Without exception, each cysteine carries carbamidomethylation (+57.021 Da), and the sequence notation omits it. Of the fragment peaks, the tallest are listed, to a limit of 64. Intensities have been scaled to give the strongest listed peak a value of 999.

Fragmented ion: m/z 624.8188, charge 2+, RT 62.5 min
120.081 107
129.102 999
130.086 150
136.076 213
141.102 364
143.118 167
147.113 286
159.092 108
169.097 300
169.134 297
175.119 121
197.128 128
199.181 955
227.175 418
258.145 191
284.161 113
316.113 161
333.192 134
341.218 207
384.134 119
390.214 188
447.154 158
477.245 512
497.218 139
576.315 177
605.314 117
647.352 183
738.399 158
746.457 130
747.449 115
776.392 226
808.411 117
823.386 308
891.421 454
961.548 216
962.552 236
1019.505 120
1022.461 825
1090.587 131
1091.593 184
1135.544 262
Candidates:
1) ILMDEAVSGWK (prob. 99%)
PTMs: none
Theoretical neutral mass: 1247.6220 Da
Precursor mass error: +0.8 ppm
Share of listed intensity explained: 61%
Residues whose order the peaks leave open: none
Matched peaks: 129.10 = y1-18 | 130.09 = y1-17 | 147.11 = y1 | 159.09 = imm W | 199.18 = a2 | 227.18 = b2 | 258.15 = int AVS | 316.11 = int DEA | 333.19 = y2 | 390.21 = y3 | 447.15 = int MDEA | 477.25 = y4 | 576.32 = y5 | 647.35 = y6 | 776.39 = y7 | 891.42 = y8 | 1022.46 = y9 | 1135.54 = y10

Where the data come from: Origin (species): Homo sapiens. Conditions of this sample: clinical group: histologically normal; time: adult; material: retina; extract: basic reversed-phase peptide fractionation; method: basic reversed-phase fractionation, LTQ Orbitrap Elite; fraction: 18. Protease for the digest: trypsin. Fragmentation used: HCD.